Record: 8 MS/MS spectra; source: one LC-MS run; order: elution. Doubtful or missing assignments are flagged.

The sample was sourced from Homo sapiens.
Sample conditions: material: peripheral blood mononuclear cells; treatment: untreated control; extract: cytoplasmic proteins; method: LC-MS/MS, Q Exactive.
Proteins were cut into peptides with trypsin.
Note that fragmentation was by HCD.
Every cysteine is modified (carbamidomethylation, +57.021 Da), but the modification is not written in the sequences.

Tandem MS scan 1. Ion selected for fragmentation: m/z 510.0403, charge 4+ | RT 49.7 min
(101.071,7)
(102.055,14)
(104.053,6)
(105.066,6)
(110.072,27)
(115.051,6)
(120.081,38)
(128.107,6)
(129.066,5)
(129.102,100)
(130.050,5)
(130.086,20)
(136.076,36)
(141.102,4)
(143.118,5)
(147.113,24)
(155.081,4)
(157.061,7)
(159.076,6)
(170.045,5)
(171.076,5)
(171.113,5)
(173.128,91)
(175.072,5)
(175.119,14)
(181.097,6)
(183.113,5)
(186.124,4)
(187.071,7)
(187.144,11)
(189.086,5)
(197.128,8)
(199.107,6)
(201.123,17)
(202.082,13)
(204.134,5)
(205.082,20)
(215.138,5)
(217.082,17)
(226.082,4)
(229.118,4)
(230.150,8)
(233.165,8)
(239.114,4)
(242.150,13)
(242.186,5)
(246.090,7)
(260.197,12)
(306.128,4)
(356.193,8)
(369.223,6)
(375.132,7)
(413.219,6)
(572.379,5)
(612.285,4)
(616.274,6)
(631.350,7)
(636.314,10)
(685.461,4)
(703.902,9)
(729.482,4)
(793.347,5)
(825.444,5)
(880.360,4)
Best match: SLSNTKPTVNEHDLLKLK
Conf.: 0.90
Modified residues: none
Fragment assignments: y1-H2O 129.102, a2 173.128, imm H 110.072, y1 147.113, y1-NH3 130.086, b2 201.123, imm E 102.055, y2 260.197, y12^2 703.902, b7-NH3^2 356.193, b6 631.350, b2-H2O 183.113, y2-H2O 242.186, y6 729.482

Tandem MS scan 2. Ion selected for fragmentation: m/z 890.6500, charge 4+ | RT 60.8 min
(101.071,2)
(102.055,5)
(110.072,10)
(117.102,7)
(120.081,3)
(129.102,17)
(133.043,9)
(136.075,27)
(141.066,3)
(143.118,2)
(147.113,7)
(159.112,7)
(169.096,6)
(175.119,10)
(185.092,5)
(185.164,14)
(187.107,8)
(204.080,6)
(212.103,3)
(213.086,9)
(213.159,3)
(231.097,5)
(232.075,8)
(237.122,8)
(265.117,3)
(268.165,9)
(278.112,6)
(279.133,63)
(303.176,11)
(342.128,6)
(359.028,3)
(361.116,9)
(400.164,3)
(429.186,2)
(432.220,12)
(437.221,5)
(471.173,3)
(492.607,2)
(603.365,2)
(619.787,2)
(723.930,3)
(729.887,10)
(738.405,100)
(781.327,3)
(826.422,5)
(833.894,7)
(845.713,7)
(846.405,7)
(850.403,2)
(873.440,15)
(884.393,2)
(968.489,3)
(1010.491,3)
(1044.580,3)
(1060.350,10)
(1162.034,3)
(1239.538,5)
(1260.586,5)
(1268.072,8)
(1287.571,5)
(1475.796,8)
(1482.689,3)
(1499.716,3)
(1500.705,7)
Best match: VSVCAETYN[+0.9840]PDEEEEDTDPRVIHPKTDEQR
Conf.: 0.80
Lower-ranked matches: VSVCAETYNPDEEEEDTDPRVIHPKTDEQR via the M+1 peak (0.10)
A deamidated peptide is hard to tell from a heavier isotope of the unmodified one.
Fragment assignments, taking the likeliest candidate: y12^2 738.405, imm Y 136.075, y7 873.440, VI-CO internal 185.164, y3 432.220, y2 303.176, y12-NH3^2 729.887, y1 175.119, imm H 110.072, b3-H2O 268.165, CAE internal 361.116, N[+0.9840]P internal 213.086, imm C(cam) 133.043, CA internal 232.075, y12 1475.796, b2 187.107, y21^2 1268.072, a2 159.112, y21^3 845.713, CA-CO internal 204.080, b2-H2O 169.096, PDE internal 342.128, y7^2 437.221, imm E 102.055, ET internal 231.097, N[+0.9840]P-CO internal 185.092, y4-H2O^2 265.117, PDEE internal 471.173, VI internal 213.159, y16^2 968.489, y8 1010.491, y19^2 1162.034, imm Q 101.071, y12^3 492.607

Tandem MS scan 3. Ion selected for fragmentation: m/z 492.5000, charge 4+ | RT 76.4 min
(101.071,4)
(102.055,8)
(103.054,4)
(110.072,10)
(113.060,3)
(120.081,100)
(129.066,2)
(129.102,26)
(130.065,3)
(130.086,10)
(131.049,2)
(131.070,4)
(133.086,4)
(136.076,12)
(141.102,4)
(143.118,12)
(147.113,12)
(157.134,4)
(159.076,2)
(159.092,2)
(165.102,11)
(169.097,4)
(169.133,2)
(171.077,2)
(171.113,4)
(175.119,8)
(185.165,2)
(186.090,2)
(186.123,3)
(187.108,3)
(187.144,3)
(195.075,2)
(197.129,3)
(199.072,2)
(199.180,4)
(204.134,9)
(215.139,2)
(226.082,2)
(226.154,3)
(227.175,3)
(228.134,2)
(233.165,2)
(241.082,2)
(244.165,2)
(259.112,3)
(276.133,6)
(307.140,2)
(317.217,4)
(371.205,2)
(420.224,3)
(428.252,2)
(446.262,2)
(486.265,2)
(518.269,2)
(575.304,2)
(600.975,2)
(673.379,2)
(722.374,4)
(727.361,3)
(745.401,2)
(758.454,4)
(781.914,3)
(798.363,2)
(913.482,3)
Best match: FQESEERPKLFEELGK via the M+1 peak
Conf.: 0.60
Lower-ranked matches: FQ[+0.9840]ESEERPKLFEELGK (0.30)
A deamidated peptide is hard to tell from a heavier isotope of the unmodified one.
Fragment assignments, taking the likeliest candidate: imm F 120.081, y1-H2O 129.102, LG-CO internal 143.118, y1 147.113, y1-NH3 130.086, y2 204.134, imm E 102.055, b2 276.133, imm Q 101.071, y6 722.374, y3 317.217, LG internal 171.113, y2-H2O 186.123, y2-NH3 187.108, b2-NH3 259.112, PK internal 226.154, y5 575.304, y11^2 673.379, y4-H2O 428.252, y4 446.262

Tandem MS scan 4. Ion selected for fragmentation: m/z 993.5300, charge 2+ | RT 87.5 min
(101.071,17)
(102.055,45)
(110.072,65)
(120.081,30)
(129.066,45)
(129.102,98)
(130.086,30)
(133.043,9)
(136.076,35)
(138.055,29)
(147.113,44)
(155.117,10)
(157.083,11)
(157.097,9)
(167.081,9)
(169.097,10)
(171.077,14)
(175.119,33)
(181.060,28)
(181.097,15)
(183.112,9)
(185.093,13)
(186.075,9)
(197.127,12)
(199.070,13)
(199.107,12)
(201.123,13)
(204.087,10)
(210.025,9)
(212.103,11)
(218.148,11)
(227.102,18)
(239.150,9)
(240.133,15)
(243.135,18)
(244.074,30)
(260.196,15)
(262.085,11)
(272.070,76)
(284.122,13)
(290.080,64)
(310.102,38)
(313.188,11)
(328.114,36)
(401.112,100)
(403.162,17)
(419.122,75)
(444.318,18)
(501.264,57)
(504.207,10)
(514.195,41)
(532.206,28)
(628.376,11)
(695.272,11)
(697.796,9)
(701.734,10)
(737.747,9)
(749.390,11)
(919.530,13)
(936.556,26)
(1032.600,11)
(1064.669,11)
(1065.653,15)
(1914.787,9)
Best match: ECELYVQKHNIQALLK
Conf.: 0.99
Modified residues: only the fixed ones
Fragment assignments: b3-H2O 401.112, y1-H2O 129.102, b2-H2O 272.070, b3 419.122, imm H 110.072, b2 290.080, a1 102.055, y1 147.113, b4-H2O 514.195, imm Y 136.076, y1-NH3 130.086, b4 532.206, y8 936.556, EL internal 243.135, y4 444.318, imm Q 101.071, CEL internal 403.162, y2 260.196, y8-NH3 919.530, a2 262.085, b5 695.272, IQA internal 313.188, imm C(cam) 133.043

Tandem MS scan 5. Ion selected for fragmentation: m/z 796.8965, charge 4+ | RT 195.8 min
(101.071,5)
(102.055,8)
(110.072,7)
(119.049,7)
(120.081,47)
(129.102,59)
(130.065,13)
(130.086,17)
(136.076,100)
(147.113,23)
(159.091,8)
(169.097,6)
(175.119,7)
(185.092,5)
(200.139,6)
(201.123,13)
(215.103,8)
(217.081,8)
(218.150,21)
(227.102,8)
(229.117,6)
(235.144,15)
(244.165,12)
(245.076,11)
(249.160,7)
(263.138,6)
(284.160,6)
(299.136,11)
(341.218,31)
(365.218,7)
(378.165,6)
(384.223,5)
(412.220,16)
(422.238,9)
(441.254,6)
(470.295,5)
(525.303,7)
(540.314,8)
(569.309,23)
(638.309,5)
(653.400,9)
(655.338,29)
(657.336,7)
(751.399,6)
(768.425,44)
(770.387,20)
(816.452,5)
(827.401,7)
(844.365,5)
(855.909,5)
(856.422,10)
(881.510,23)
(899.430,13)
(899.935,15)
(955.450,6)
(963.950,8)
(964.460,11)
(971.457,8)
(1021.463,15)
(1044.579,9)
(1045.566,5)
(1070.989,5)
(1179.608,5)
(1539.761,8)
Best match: DLKPSNILYVDESGNPESIRICDFGFAK
Conf.: 0.99
Modified residues: only the fixed ones
Fragment assignments: imm Y 136.076, y1-H2O 129.102, imm F 120.081, b7 768.425, NIL internal 341.218, b6 655.338, b8 881.510, y5 569.309, y1 147.113, y2 218.150, y13^2 770.387, y1-NH3 130.086, PSNI internal 412.220, y16^2 M+1 899.935, YV-CO internal 235.144, y18^2 1021.463, a2 201.123, y16^2 899.430, PSN internal 299.136, y17^2 M+1 964.460, DE internal 245.076, b9 1044.579, y4 422.238, ES internal 217.081, y13 1539.761, imm E 102.055, PE internal 227.102, y17^2 963.950, VD internal 215.103, b18-NH3^2 971.457, y3 365.218, y11^2 657.336, PSNIL internal 525.303, y14^2 827.401, YVD internal 378.165, y2-H2O 200.139, YV internal 263.138, b8^2 441.254, b2 229.117, y17-NH3^2 955.450, b7-NH3 751.399, PS internal 185.092, y15^2 855.909, b6-NH3 638.309, y7 844.365, y19^2 1070.989

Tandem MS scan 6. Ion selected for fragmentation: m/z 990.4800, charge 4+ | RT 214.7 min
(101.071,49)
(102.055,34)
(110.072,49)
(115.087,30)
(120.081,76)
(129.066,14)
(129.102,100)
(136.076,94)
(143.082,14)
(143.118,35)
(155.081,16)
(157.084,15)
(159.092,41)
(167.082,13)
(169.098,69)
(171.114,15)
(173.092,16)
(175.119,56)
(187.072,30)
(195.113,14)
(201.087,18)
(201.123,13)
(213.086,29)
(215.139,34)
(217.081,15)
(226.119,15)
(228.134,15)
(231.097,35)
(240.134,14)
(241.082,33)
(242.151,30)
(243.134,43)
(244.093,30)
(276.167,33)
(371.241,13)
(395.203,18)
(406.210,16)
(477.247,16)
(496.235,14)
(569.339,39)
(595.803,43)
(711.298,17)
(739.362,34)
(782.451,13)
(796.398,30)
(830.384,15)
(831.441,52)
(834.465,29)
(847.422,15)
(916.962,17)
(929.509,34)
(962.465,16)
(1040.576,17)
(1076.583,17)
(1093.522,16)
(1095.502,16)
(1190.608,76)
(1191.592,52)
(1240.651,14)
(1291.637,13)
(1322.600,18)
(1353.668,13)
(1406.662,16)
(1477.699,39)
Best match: EEGGENLDQAREDAQVAAEILEIADTPSGDKTSLETR via the M+1 peak
Conf.: 0.60
Fragment assignments: y11 1190.608, y1 175.119, imm Q 101.071, y11^2 595.803, y14 1477.699, a2 231.097, a1 102.055, y14^2 739.362, b2-H2O 241.082, y2 276.167, VAA internal 242.151, EGG internal 244.093, y7 834.465, b7-H2O 711.298, y17^2 916.962, y13 1406.662, y12 1291.637

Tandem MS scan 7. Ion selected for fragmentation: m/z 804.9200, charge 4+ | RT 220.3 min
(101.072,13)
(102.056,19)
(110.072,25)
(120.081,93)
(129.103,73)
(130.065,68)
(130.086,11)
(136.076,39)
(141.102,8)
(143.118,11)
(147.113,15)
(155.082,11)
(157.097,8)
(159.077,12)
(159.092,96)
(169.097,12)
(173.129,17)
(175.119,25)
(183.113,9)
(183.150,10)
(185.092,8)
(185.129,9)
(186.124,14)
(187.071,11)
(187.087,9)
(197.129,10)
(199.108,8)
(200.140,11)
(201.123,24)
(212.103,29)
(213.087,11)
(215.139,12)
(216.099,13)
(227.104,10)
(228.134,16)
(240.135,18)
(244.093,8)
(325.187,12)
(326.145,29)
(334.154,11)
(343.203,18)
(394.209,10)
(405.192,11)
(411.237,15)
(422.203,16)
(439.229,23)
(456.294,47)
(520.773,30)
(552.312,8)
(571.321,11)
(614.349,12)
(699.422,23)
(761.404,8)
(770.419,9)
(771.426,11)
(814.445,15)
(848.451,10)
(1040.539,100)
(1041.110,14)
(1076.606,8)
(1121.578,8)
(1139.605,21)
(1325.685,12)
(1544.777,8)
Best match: ISGIKDFSWSPGGNIIAFWVPEDKDIPAR via the M+1 peak
Conf.: 0.90
Modified residues: none
Fragment assignments: y9 1040.539, imm W 159.092, imm F 120.081, y4 456.294, y9^2 520.773, PGG internal 212.103, PGGN internal 326.145, y1 175.119, b2 201.123, PGGNI internal 439.229, y6 699.422, y10 1139.605, imm E 102.056, b3-H2O 240.135, a2 173.129, NI internal 228.134, y7 814.445, PA internal 169.097, b6 614.349, y11 1325.685, AFW internal 405.192, y5 571.321, NI-CO internal 200.140, PG internal 155.082, FW internal 334.154, PE internal 227.104, b8 848.451, VP internal 197.129, IA internal 185.129, b2-H2O 183.113, SP internal 185.092, PA-CO internal 141.102, SP-CO internal 157.097, PE-CO internal 199.108, PGGNII internal 552.312

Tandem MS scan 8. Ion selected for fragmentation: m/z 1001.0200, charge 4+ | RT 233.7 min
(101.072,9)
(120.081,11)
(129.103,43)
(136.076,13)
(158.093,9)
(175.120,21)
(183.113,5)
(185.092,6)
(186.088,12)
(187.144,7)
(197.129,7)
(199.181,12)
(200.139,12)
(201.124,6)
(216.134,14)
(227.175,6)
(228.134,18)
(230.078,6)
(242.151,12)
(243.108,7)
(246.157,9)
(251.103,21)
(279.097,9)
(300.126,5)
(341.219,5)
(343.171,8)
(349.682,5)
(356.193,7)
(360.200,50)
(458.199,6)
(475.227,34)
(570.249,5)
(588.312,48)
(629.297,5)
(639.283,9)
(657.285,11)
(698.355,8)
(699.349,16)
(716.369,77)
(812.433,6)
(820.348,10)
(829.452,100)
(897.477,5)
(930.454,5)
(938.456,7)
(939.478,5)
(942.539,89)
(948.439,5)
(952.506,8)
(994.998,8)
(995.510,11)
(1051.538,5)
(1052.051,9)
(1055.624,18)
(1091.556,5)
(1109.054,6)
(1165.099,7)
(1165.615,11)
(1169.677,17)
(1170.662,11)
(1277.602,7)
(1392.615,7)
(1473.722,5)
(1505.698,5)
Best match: DYSKYYKTIDDLKNQILN[+0.9840]LTTDNANILLQIDNAR
Conf.: 0.65
Lower-ranked matches: DYSKYYKTIDDLKNQILNLTTDN[+0.9840]ANILLQIDNAR (0.15); DYSKYYKTIDDLKNQILNLTTDNAN[+0.9840]ILLQIDNAR (0.05); DYSKYYKTIDDLKN[+0.9840]QILNLTTDNANILLQIDNAR (0.05)
The doubt is over which residue is modified.
Fragment assignments, taking the likeliest candidate: y7 829.452, y8 942.539, y6 716.369, y3 360.200, y5 588.312, y4 475.227, a2 251.103, y1 175.120, y9 1055.624, NI internal 228.134, y10 1169.677, y6-NH3 699.349, SK internal 216.134, imm Y 136.076, NI-CO internal 200.139, IL-CO internal 199.181, NA internal 186.088, QI internal 242.151, b19^2 1165.615, b5 657.285, b6 820.348, imm Q 101.072, b2 279.097, b5-H2O 639.283, y2 246.157, y1-NH3 158.093, y6-H2O 698.355, b16^2 994.998, y3-NH3 343.171, NQ internal 243.108, NQI internal 356.193, b11 1392.615, b15^2 938.456, b10 1277.602, y7-NH3 812.433, DN internal 230.078, y4-NH3 458.199, b18^2 1109.054, IL internal 227.175, NIL internal 341.219, b12 1505.698, b7 948.439, b25^2 1473.722, y6-H2O^2 349.682, b17^2 1051.538, b7-H2O 930.454